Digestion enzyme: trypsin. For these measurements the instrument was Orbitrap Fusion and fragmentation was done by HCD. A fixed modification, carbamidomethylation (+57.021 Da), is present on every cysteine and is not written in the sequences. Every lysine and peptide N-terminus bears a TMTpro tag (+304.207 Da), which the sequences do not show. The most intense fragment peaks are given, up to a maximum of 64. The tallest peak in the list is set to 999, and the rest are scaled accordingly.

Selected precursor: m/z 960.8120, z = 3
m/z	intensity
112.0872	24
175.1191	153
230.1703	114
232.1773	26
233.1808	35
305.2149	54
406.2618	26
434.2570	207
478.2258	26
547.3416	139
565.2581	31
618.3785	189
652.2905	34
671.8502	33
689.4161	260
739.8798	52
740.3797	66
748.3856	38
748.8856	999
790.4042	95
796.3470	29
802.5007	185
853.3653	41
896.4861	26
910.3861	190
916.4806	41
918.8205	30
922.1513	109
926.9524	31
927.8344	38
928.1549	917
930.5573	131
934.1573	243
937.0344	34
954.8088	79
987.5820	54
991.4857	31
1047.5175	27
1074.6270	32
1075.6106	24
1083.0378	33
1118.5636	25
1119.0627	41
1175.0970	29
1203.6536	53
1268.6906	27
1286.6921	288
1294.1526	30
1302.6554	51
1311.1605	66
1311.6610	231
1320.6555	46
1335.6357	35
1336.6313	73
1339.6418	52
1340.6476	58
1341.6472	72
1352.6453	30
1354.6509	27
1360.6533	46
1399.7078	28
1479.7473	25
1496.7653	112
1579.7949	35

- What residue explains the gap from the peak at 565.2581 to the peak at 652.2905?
  Observed 87.0324, residue mass 87.0320, matched to serine (S).

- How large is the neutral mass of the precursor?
  From (m/z − 1.00728) × 3 we get 2879.414 Da.

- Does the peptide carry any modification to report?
  Yes, report phosphorylation on T10.

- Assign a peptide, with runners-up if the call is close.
  ELAALQGSET[+79.9663]PGKGGGSSSSSER (very high)

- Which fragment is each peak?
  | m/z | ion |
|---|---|
| 112.09 | imm R-NH3 |
| 175.12 | y1 |
| 305.21 | whole tag |
| 406.26 | a1 |
| 434.26 | b1 |
| 478.23 | y4 |
| 547.34 | b2 |
| 565.26 | y5 |
| 618.38 | b3 |
| 652.29 | y6 |
| 671.85 | y11^2 |
| 689.42 | b4 |
| 739.88 | y13-H2O^2 |
| 740.38 | y13-H2O^2 13C |
| 748.89 | y13^2 |
| 790.40 | y14-H3PO4^2 |
| 796.35 | y8 |
| 802.50 | b5 |
| 853.37 | y9 |
| 910.39 | y10 |
| 926.95 | y17-H3PO4^2 |
| 928.15 | precursor-H3PO4^3 |
| 930.56 | b6 |
| 937.03 | b13-H3PO4^2 |
| 954.81 | precursor-H2O^3 |
| 987.58 | b7 |
| 1047.52 | y19-H3PO4^2 |
| 1083.04 | y20-H3PO4^2 |
| 1118.56 | y21-H3PO4^2 |
| 1119.06 | y21-H3PO4^2 13C |
| 1175.10 | y22-H3PO4^2 |
| 1203.65 | b9 |
| 1286.69 | b10-H3PO4 |
| 1399.71 | y12 |
| 1479.75 | y13-NH3 |
| 1496.77 | y13 |
| 1579.79 | y14-H3PO4 |

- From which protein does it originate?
  Muscarinic acetylcholine receptor M1 (Chrm1, P12657), residues 221 to 243.